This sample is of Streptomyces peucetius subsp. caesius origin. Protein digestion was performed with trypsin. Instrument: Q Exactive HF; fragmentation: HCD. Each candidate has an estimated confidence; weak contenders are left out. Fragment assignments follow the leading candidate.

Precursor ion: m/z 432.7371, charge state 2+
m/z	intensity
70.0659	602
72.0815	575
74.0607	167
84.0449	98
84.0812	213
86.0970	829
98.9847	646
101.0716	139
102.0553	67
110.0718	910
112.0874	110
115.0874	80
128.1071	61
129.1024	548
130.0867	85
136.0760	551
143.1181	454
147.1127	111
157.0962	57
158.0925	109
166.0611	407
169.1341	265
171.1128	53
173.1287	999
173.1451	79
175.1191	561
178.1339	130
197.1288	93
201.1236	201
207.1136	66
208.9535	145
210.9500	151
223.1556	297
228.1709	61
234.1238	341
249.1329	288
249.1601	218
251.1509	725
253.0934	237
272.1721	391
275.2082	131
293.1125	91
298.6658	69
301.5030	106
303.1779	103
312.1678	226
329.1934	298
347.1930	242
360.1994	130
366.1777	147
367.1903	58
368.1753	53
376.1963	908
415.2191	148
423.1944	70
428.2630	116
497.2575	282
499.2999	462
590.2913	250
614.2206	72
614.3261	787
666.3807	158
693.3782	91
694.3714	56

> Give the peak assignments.
175.1191,y1+ +R
329.1934,y3+ +PG
428.2630,y4+ +V
499.2999,y5+ +A
614.3261,y6+ +D
376.1963,y7++ +H
251.1509,b2+ +LH
366.1777,b3+ +D
158.0925,y1-NH3+
312.1678,y3-NH3+
367.1903,y7-H2O++
223.1556,a2+
143.1181,internal-AV-CO
169.1341,internal-VP-CO
171.1128,internal-AV
197.1288,internal-VP
253.0934,internal-HD
70.0659,imm P
72.0815,imm V
86.0970,imm L/I
110.0718,imm H
112.0874,imm R-NH3

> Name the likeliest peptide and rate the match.
LHDAVPGR (probable, 90%)

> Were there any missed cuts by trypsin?
None present.

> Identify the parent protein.
3-hydroxyacyl-CoA dehydrogenase (OGH68_18865, A0ABY6I9E0), residues 41 to 48.